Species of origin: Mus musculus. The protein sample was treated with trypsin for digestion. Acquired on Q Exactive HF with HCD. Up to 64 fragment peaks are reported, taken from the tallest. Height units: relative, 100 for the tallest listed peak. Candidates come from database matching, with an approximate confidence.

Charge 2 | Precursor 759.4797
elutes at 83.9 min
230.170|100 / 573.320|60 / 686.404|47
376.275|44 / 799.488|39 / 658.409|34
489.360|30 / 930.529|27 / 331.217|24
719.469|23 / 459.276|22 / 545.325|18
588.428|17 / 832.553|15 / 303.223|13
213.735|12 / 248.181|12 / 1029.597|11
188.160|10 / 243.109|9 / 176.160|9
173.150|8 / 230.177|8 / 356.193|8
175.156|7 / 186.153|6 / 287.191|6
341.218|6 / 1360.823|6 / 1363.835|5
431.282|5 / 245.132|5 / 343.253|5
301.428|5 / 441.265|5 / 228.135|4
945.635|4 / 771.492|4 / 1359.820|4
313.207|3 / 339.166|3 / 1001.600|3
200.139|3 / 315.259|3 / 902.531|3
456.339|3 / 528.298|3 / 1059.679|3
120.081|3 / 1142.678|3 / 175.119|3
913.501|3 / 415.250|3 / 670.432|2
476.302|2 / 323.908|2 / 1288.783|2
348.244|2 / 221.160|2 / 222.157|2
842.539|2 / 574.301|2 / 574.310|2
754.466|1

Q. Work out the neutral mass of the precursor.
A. That works out to 1516.945 Da: (m/z − 1.00728) × 2.

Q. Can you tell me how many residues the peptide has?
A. Peptide length = 9 residues.

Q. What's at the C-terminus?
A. It is lysine (K).

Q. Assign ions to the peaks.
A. y1 = 376.28 | y2 = 489.36 | y3 = 588.43 | y4 = 719.47 | y5 = 832.55 | y6 = 945.64 | y7 = 1059.68 | b1 = 331.22 | b2 = 459.28 | b3 = 573.32 | b4 = 686.40 | b5 = 799.49 | b6 = 930.53 | b7 = 1029.60 | b8 = 1142.68 | b2-H2O = 441.27 | b6-NH3 = 913.50 | a1 = 303.22 | a2 = 431.28 | a3 = 545.33 | a4 = 658.41 | a5 = 771.49 | a6 = 902.53 | a7 = 1001.60 | internal NI-CO = 200.14 | internal NI = 228.14 | internal QN = 243.11 | internal IM = 245.13 | internal NII = 341.22 | internal QNI = 356.19 | whole tag = 230.17

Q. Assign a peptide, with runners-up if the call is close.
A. {"[TMT6plex]-TQNIIMVLK[TMT6plex]": "firm, 99%"}

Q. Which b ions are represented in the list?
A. b1, b2, b3, b4, b5, b6, b7 and b8.

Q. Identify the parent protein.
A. Protein unc-13 homolog A (Unc13a, Q4KUS2), residues 629 to 637.

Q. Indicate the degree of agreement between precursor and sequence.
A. The m/z calculates to 759.4781, so the error is +2.1 ppm.